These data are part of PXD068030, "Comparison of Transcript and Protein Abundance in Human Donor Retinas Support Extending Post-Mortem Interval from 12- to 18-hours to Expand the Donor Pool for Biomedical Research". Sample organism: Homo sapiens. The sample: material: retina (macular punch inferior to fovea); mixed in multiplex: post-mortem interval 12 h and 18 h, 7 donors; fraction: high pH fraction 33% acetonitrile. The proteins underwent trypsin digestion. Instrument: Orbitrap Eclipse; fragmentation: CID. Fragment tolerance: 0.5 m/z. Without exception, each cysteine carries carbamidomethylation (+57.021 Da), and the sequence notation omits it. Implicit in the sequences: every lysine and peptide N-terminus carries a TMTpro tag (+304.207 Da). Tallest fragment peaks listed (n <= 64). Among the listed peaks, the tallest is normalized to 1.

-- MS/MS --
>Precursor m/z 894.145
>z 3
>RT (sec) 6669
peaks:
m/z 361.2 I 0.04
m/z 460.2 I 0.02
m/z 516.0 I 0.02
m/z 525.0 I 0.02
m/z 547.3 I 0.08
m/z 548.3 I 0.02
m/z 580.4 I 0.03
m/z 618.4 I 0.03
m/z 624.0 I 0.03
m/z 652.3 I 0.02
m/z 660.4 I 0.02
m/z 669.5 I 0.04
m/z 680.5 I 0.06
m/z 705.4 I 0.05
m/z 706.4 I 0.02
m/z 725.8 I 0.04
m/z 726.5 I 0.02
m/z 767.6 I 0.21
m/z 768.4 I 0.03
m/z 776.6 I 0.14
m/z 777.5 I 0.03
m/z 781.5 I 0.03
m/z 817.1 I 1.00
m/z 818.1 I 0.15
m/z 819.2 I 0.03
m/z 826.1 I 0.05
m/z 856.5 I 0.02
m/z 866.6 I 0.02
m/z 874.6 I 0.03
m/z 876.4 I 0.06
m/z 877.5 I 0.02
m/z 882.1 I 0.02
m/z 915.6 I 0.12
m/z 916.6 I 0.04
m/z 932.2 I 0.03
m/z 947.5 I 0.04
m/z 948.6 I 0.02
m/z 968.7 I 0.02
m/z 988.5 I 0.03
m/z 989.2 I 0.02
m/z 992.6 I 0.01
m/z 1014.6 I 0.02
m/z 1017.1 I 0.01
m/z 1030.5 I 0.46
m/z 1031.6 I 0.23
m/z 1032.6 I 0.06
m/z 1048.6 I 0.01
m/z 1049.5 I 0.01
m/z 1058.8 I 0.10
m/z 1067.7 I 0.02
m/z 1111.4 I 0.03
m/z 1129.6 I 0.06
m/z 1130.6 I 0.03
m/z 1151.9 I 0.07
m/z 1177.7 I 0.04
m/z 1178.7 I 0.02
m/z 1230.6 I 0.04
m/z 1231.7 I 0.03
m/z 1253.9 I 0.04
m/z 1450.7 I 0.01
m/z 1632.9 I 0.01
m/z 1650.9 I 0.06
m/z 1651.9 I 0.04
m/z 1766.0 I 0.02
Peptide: ELLSSLTECLTVDPLSASVWR
Posterior probability: 0.99
Alternatives: -
Mods: only the fixed ones
Elemental formula: C112[13C]7H195N27[15N]2O38S
Cleavages seen: 13 of 20
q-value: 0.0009
Taxon: Homo sapiens
Observed mass: 2679.413 Da
Stretches of unproven order: E1-L3, S4-L6, C9-L10, A17-S18, W20-R21
Peaks accounted for: y2 (361.2), y3 (460.2), y5 (618.4), y6 (705.4), y8 (915.6), y9 (1030.5), y10 (1129.6), y11 (1230.6), y14++ (817.1), b3 (660.4), b6 (947.5), b8 (1177.7), b10 (1450.7), b10++ (725.8), b11++ (776.6), b12 (1650.9), b12++ (826.1), b13 (1766.0), b14++ (932.2), b15++ (988.5), b11-H2O++ (767.6), b13-H2O++ (874.6), b17-H2O++ or y19-H2O++ (1058.8), y6 isotope (706.4), y8 isotope (916.6), b6 isotope (948.6), y9 isotope (1031.6), y10 isotope (1130.6), b8 isotope (1178.7), y11 isotope (1231.7), b12 isotope (1651.9)